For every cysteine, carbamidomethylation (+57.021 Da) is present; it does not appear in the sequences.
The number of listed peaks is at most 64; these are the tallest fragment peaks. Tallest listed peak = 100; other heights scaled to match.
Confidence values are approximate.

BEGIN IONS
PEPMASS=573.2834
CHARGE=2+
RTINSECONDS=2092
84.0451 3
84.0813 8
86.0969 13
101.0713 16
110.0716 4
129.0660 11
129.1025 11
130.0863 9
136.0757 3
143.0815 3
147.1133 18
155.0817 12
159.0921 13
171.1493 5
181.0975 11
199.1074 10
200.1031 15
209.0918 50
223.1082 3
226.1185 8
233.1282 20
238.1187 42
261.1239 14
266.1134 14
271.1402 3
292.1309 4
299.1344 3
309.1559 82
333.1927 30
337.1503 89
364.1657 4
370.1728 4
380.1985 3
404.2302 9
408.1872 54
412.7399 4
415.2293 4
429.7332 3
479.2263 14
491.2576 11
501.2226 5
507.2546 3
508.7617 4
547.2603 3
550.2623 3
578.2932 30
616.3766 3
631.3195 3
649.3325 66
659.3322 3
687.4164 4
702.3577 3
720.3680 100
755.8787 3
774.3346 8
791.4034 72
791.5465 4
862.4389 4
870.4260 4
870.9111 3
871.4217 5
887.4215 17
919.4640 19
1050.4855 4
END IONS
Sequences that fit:
#1 EPGAAAASSAWK [99%]
Chemical formula: C50H76N14O17 | Theoretical neutral mass: 1144.5513 Da | Share of listed intensity explained: 71% | Organism: Homo sapiens | Precursor neutral mass: 1144.552 Da
Interpreted peaks:
- 720.3680: y7
- 337.1503: b4-H2O
- 791.4034: y8
- 649.3325: y6
- 408.1872: b5-H2O
- 209.0918: b2-H2O
- 578.2932: y5
- 333.1927: y2
- 919.4640: y10
- 147.1133: y1
- 101.0713: internal GA-CO
- 200.1031: internal GAA
- 479.2263: b6-H2O
- 266.1134: b3-H2O
- 159.0921: Imm-W
- 155.0817: internal PG
- 129.1025: y1-H2O
- 129.0660: internal GA
- 491.2576: y4
- 199.1074: a2
- 404.2302: y3
- 130.0863: y1-NH3
- 226.1185: internal PGA
- 84.0813: Imm-K-NH3
- 862.4389: y9
- 508.7617: y11^2+
- 631.3195: y6-H2O
- 143.0815: internal AA
- 550.2623: b7-H2O
- 84.0451: Imm-E-H2O
- 702.3577: y7-H2O
- 271.1402: internal GAAA

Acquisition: Source organism: Homo sapiens. Sample conditions: strain: U2OS; extract: His10-SUMO-2 conjugate purification (denaturing). The peptides result from digestion with trypsin. Fragmented using HCD.